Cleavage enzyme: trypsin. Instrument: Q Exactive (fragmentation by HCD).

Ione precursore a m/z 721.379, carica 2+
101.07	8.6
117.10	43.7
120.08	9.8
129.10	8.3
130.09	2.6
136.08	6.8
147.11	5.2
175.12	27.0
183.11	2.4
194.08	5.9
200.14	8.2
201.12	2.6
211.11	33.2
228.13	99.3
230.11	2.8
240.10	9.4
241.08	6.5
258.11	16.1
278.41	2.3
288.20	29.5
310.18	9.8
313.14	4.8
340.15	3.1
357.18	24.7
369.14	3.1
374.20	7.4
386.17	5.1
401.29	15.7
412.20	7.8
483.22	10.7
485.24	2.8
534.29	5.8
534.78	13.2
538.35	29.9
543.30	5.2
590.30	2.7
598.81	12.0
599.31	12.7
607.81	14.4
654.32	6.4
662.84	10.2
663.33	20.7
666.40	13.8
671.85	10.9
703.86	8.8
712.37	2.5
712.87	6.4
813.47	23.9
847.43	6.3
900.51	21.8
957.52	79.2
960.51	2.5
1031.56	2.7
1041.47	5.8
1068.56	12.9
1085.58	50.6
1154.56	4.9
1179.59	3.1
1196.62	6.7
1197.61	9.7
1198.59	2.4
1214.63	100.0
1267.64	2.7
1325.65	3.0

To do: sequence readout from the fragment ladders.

The uncharged mass of the precursor at m/z 721.379 (2+) is 1440.743 Da.

The y-ion series, read from the C-terminus, with a start of 19.018 (water plus a proton):
y1 175.12: +156.10 = R
y2 288.20: +113.08 = L/I
y3 401.29: +113.09 = L/I
y4 538.35: +137.06 = H
y5 666.40: +128.05 = Q
y6 813.47: +147.07 = F
y7 900.51: +87.04 = S
y8 957.52: +57.01 = G
y9 1085.58: +128.06 = Q
y10 1214.63: +129.05 = E
Spacing between the final y ion and MH+: 227.12 = perhaps A + R, or L/I + N, or Q + V (order unknown)

The b series goes from the N-terminus, and its starting value is a proton (1.007):
b2 228.13: +227.12 = perhaps A + R, or L/I + N, or Q + V (order unknown)
b3 357.18: +129.05 = E
b4 485.24: +128.06 = Q
b ion 1041.47: +556.23 = an unread stretch
b ion 1154.56: +113.09 = L/I
b ion 1267.64: +113.08 = L/I
Mass difference, last b ion to MH+ minus H2O: 156.10 = R

These steps get as far as [gap 227.12]EQGSFQHLLR, leaving the gaps open. L = Leu or Ile.

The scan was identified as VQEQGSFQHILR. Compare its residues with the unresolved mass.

Gap 227.12 -> VQ (227.127)
Its calculated mass is 1440.747 Da, and the precursor gives 1440.743.

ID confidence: 0.99
Matched peaks: 101.07 immonium Q | 120.08 immonium F | 175.12 y1 | 200.14 a2 | 211.11 b2-NH3 | 228.13 b2 | 230.11 int QE-CO | 240.10 int QE-H2O | 258.11 int QE | 288.20 y2 | 340.15 b3-NH3 | 357.18 b3 | 386.17 int QEQ | 401.29 y3 | 485.24 b4 | 534.29 y9-H2O²⁺ | 534.78 y9-NH3²⁺ | 538.35 y4 | 543.30 y9²⁺ | 598.81 y10-H2O²⁺ | 599.31 y10-H2O²⁺ iso1 | 607.81 y10²⁺ | 662.84 y11-H2O²⁺ | 663.33 y11-NH3²⁺ | 666.40 y5 | 671.85 y11²⁺ | 712.37 parent-H2O²⁺ | 712.87 parent-NH3²⁺ | 813.47 y6 | 900.51 y7 | 957.52 y8 | 1041.47 b9 | 1068.56 y9-NH3 | 1085.58 y9 | 1154.56 b10 | 1196.62 y10-H2O | 1197.61 y10-H2O iso1 | 1214.63 y10 | 1267.64 b11 | 1325.65 y11-NH3